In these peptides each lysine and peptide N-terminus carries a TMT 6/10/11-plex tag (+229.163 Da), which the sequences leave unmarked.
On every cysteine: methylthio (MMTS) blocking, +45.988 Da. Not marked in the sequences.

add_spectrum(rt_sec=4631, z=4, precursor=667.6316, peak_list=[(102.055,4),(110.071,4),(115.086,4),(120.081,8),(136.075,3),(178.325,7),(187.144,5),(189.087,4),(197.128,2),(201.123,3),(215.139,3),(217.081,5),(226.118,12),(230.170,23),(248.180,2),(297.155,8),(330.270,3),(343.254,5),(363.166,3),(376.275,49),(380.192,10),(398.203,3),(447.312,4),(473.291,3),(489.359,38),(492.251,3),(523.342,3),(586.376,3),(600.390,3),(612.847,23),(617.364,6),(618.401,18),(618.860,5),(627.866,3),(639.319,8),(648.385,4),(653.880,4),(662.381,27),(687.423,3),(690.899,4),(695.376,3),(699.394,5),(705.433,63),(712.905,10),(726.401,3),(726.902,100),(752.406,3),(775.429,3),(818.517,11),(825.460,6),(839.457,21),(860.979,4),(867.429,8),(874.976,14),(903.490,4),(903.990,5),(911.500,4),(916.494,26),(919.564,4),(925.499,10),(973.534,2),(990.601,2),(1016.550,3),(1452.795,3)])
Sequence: LCFLDKVEPQATISEIK
Certainty: near certain, 99%
Mods: only the fixed ones
Chemical formula: C112[13C]12H206N23[15N]3O33S2
Mass error: -0.9 ppm
Organism: Mus musculus
Observed mass: 2666.497 Da
Residues the ladder does not order: none
Marked peaks: 376.275 [y1] | 489.359 [y2] | 618.401 [y3] | 705.433 [y4] | 818.517 [y5] | 919.564 [y6] | 990.601 [y7] | 343.254 [b1] | 492.251 [b2] | 639.319 [b3] | 752.406 [b4] | 867.429 [b5] | 612.847 [b6++] | 662.381 [b7++] | 1452.795 [b8] | 726.902 [b8++] | 775.429 [b9++] | 839.457 [b10++] | 874.976 [b11++] | 925.499 [b12++] | 600.390 [y3-H2O] | 687.423 [y4-H2O] | 916.494 [b12-H2O++] | 973.534 [b13-NH3++] | 1016.550 [b14-H2O++] | 187.144 [int TI-CO] | 189.087 [int SE-CO] | 197.128 [int TI-H2O] | 201.123 [int IS] | 215.139 [int TI] | 217.081 [int SE] | 226.118 [int PQ] | 297.155 [int PQA] | 398.203 [int PQAT] | 473.291 [int DK] | 586.376 [int LDK] | 102.055 [Imm-E] | 120.081 [Imm-F] | 230.170 [whole tag]

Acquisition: Sampled organism(s): Mus musculus. Experimental condition: strain: C57BL/6J; material: quadriceps muscle; extract: TiO2 phosphopeptide enrichment (acetyl-lysine flow-through); sex: female; mixed groups: young, aged, aged + Corylin, pooled reference. Proteolytic enzyme: trypsin. The peptides were measured on Orbitrap Fusion Lumos.